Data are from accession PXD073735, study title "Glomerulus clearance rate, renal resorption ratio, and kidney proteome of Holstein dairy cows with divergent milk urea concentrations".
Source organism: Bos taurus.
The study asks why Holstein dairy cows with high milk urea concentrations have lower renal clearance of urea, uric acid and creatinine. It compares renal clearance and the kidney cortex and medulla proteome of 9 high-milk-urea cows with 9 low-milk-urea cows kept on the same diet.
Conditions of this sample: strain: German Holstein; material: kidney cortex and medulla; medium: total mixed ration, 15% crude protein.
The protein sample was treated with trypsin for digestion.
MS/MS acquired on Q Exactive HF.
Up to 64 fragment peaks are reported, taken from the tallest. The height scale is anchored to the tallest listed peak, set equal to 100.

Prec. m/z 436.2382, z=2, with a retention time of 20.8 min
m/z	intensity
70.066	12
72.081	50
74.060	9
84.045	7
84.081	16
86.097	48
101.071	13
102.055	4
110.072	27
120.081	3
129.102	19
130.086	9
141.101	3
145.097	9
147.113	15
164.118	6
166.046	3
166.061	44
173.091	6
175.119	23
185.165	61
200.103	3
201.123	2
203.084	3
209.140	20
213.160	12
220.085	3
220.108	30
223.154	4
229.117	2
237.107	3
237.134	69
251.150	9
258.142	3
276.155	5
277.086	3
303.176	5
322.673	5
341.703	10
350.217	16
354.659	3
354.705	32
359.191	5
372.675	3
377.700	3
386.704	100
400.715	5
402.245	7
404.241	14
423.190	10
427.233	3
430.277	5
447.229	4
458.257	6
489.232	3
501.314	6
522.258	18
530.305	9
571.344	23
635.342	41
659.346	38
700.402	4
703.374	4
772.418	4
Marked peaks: 147.113 -> y(1)+, 276.155 -> y(2)+, 423.190 -> y(3)+, 522.258 -> y(4)+, 635.342 -> y(5)+, 386.704 -> y(6)++, 237.134 -> b(2)+, 350.217 -> b(3)+, 129.102 -> y(1)-H2O+, 130.086 -> y(1)-NH3+, 258.142 -> y(2)-H2O+, 359.191 -> y(3)-CH4SO+, 458.257 -> y(4)-CH4SO+, 571.344 -> y(5)-CH4SO+, 354.705 -> y(6)-CH4SO++, 377.700 -> y(6)-H2O++, 209.140 -> a(2)+, 404.241 -> precursor-CH4SO++, 427.233 -> precursor-H2O++, 185.165 -> internal LV-CO, 213.160 -> internal LV, 223.154 -> internal HL-CO, 251.150 -> internal HL, 277.086 -> internal M(+15.99)E, 72.081 -> Imm-V, 84.045 -> Imm-E-H2O, 84.081 -> Imm-K-NH3, 86.097 -> Imm-L/I, 102.055 -> Imm-E, 110.072 -> Imm-H
Peptide: VHLVM(+15.99)EK
Certainty: 0.99
Chemical formula: C38H66N10O11S | Error: -1.7 ppm | Share of listed intensity explained: 69% | Bonds covered: 6 of 6 | Neutral mass: 870.462 Da | Order taken from the database: none